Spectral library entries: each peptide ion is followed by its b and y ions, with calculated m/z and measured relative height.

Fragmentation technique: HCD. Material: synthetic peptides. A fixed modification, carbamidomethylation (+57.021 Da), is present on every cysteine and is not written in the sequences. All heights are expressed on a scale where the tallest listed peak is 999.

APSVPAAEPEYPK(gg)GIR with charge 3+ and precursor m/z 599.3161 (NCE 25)
169.097	80	b2
175.119	20	y1
256.129	70	b3
342.711	250	y5(2+)
345.224	40	y3
355.198	150	b4
424.243	130	y6(2+)
523.287	40	b6
537.291	400	y8(2+)
587.362	20	y4
594.325	50	b7
601.812	10	y9(2+)
637.330	20	y10(2+)
672.849	20	y11(2+)
684.415	370	y5
721.375	999	y12(2+)
723.367	130	b8
770.910	50	y13(2+)
814.426	50	y14(2+)
847.478	100	y6
862.952	20	y15(2+)
949.463	150	b10
976.521	30	y7
1073.574	260	y8
1112.526	30	b11
1202.616	20	y9
1273.654	20	y10

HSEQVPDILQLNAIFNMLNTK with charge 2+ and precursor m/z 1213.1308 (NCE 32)
147.113	80	y1
225.098	400	b2
248.160	70	y2
354.141	170	b3
362.203	200	y3
475.287	160	y4
482.199	589	b4
581.268	999	b5
606.328	110	y5
630.833	40	b11(2+)
720.371	170	y6
723.373	200	b13(2+)
793.348	150	b7
867.439	310	y7
906.432	190	b8
980.523	90	y8
1019.516	140	b9
1051.560	90	y9
1147.574	100	b10
1165.603	160	y10
1260.658	50	b11
1278.688	150	y11
1374.701	40	b12
1406.746	90	y12
1445.738	70	b13
1519.830	70	y13
1632.914	50	y14
1819.934	30	b16
1844.994	360	y16
1944.062	30	y17

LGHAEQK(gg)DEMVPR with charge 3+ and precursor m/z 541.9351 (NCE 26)
175.119	120	y1
272.172	739	y2
308.172	240	b3
371.240	490	y3
379.209	150	b4
439.728	470	b7(2+)
494.748	190	y7(2+)
497.241	719	b8(2+)
502.281	969	y4
508.251	240	b5
561.762	430	b9(2+)
623.298	120	y9(2+)
627.283	190	b10(2+)
631.323	839	y5
636.310	350	b6
658.817	190	y10(2+)
676.817	240	b11(2+)
727.346	140	y11(2+)
746.350	999	y6
755.857	440	y12(2+)
878.448	80	b7
988.488	80	y7

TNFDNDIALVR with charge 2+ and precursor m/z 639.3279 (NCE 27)
175.119	210	y1
216.098	999	b2
274.187	200	y2
363.166	120	b3
387.271	220	y3
458.309	579	y4
478.193	60	b4
531.783	100	y9(2+)
571.393	320	y5
588.804	30	y10(2+)
592.236	10	b5
686.420	220	y6
707.263	30	b6
800.462	380	y7
915.489	589	y8
1062.558	709	y9
1176.601	20	y10

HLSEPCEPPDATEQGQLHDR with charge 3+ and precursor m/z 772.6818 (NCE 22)
175.119	44	y1
251.150	355	b2
290.146	22	y2
427.205	111	y3
467.225	200	b4
540.289	44	y4
577.781	111	y10(2+)
617.264	44	b11(2+)
667.788	44	b12(2+)
724.308	44	b6
725.369	89	y6
732.347	866	y13(2+)
796.338	22	b14(2+)
853.351	511	b7
925.410	621	y16(2+)
945.420	44	b17(2+)
982.470	22	y8
1013.950	44	b18(2+)
1033.448	999	y18(2+)
1071.463	111	b19(2+)
1083.518	44	y9
1089.990	89	y19(2+)
1162.483	67	b10
1233.521	44	b11
1366.635	44	y12

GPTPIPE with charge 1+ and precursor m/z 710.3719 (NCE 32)
155.081	40	b2
245.113	999	y2
256.129	140	b3
353.182	70	b4
455.250	140	y4
466.266	290	b5
556.298	10	y5
563.319	10	b6

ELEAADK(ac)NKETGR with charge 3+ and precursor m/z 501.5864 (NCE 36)
175.119	130	y1
232.140	180	y2
243.134	150	b2
333.188	579	y3
352.688	80	y6(2+)
372.177	30	b3
437.741	759	y7(2+)
462.231	599	y4
495.254	849	y8(2+)
530.773	999	y9(2+)
566.291	999	y10(2+)
590.326	480	y5
630.813	310	y11(2+)
687.355	190	y12(2+)
704.369	729	y6
874.474	220	y7
989.501	270	y8
1060.538	150	y9

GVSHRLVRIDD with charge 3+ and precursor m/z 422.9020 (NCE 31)
157.097	40	b2
375.224	20	b7(2+)
443.759	40	y7(2+)
512.288	110	y8(2+)
518.257	10	y4
555.804	999	y9(2+)
605.339	20	y10(2+)
617.325	10	y5
730.409	20	y6

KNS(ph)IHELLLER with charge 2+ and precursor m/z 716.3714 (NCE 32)
175.119	320	y1
243.145	260	b2
304.162	80	y2
410.144	30	b3
417.246	140	y3
455.261	190	y7(2+)
511.803	50	y8(2+)
530.330	150	y4
595.302	80	y9(2+)
643.414	350	y5
652.324	80	y10(2+)
772.456	470	y6
902.413	30	b7
909.515	999	y7
1015.497	30	b8
1022.599	450	y8
1189.598	60	y9
1257.624	40	b10

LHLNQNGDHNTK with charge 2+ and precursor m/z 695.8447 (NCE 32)
147.113	30	y1
248.160	50	y2
251.150	999	b2
362.203	100	y3
364.234	280	b3
393.180	20	y7(2+)
478.277	40	b4
499.262	210	y4
515.247	30	b9(2+)
570.773	20	y10(2+)
572.268	80	b10(2+)
606.336	20	b5
614.289	40	y5
622.792	30	b11(2+)
639.303	250	y11(2+)
671.311	60	y6
720.379	20	b6
785.354	60	y7
892.427	50	b8
913.412	40	y8
1027.455	250	y9
1029.486	40	b9
1140.539	410	y10

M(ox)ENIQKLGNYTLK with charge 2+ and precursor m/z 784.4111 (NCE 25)
147.113	170	y1
260.197	130	y2
277.085	519	b2
361.245	170	y3
524.308	110	y4
638.351	130	y5
646.372	320	y11(2+)
695.372	999	y6
760.366	210	b6
808.456	769	y7
873.450	190	b7
1207.578	70	b10
1291.737	260	y11
1308.625	50	b11

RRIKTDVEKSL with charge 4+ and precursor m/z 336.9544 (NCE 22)
132.102	103	y1
219.134	69	y2
257.493	723	b6(3+)
277.698	69	b4(2+)
288.174	34	y5(2+)
290.515	138	b7(3+)
347.229	172	y3
385.735	999	b6(2+)
405.239	482	b10(3+)
435.269	138	b7(2+)
476.271	413	y4
499.791	482	b8(2+)
563.838	69	b9(2+)
575.340	103	y5

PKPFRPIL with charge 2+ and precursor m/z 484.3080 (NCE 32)
132.102	20	y1
226.155	140	b2
342.239	20	y3
371.734	70	y6(2+)
435.782	40	y7(2+)
498.340	20	y4
645.408	40	y5
742.461	999	y6
870.556	30	y7